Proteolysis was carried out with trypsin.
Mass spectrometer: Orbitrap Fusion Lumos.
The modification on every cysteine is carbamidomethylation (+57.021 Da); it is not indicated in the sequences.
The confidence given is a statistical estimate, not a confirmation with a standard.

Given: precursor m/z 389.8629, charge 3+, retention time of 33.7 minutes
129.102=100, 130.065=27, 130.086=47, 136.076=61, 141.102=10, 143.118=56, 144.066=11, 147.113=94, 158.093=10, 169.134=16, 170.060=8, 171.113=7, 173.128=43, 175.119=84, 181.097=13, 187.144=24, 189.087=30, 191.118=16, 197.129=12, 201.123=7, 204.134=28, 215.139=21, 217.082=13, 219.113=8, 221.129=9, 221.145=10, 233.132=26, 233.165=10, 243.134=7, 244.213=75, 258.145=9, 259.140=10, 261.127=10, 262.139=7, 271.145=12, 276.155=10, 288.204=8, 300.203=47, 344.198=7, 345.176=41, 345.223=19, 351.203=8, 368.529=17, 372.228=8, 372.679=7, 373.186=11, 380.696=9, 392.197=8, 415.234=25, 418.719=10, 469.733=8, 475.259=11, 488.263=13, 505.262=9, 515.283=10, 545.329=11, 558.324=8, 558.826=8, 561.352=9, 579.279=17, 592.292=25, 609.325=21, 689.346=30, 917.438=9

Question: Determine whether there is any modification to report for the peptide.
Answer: Yes. Present: oxidation on M1.

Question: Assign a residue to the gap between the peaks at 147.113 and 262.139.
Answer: The residue matching the gap of 115.026 is aspartate (D), residue mass 115.027.

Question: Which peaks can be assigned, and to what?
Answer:
y(1): 147.113
y(2): 262.139
y(4): 505.262
y(5): 592.292
y(6): 689.346
y(6)^2: 345.176
y(7)^2: 380.696
b(2): 261.127
y(1)-H2O: 129.102
y(1)-NH3: 130.086
y(3)-H2O: 372.228
b(2)-CH4SO: 197.129
b(3)-CH4SO: 344.198
b(4)-CH4SO: 415.234
a(2): 233.132
p-CH4SO^3: 368.529

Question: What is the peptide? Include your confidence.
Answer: M[Oxidation]LFAPSDKDK
Probability: 0.99

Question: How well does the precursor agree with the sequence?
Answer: Calculation gives m/z 389.8620, hence an error of +2.3 ppm.

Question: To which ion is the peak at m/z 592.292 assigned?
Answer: m/z 592.292 is labelled y(5), which refers to the last 5 residues (SDKDK), charge 1+.

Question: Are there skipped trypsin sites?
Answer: The count is 1, after K8.